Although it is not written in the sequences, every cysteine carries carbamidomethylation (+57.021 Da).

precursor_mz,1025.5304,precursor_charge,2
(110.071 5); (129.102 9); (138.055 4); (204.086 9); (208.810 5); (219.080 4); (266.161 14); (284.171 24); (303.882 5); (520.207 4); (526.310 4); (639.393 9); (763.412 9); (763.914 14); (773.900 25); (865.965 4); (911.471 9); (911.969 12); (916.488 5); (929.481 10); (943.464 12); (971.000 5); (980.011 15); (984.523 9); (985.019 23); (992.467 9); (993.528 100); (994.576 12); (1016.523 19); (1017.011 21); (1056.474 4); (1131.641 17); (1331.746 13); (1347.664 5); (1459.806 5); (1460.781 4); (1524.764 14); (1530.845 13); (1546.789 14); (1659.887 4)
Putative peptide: M[Oxidation]ATAEAQSLHQQVLNKHK
Est. probability: 99%
Chemical formula: C86H144N28O28S; Precursor error: +1.8 ppm; Intensity explained: 61%; Cleavages seen: 11 of 17; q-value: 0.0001; Organism: Homo sapiens; Observed mass: 2049.046 Da
Assigned peaks: 110.07 Imm-H, 129.10 y1-H2O+, 219.08 b2+, 266.16 y2-H2O+, 284.17 y2+, 520.21 b5+, 526.31 y4+, 639.39 y5+, 865.97 y15++, 916.49 y16++, 943.46 b17-H2O++, 993.53 prec-CH4SO++, 994.58 y8+, 1016.52 prec-H2O++, 1017.01 prec-NH3++, 1056.47 b10+, 1131.64 y9+, 1331.75 y11+, 1347.66 b13-CH4SO+, 1459.81 y12+, 1530.85 y13+, 1659.89 y14+

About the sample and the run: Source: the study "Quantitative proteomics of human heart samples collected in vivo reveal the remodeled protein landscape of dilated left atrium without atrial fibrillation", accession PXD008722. The sample analysed here came from Homo sapiens. The sample: material: right atrium biopsy; clinical group: mitral valve regurgitation; fraction: 8. Digestion: trypsin. Acquisition details: instrument Q Exactive, fragmentation HCD.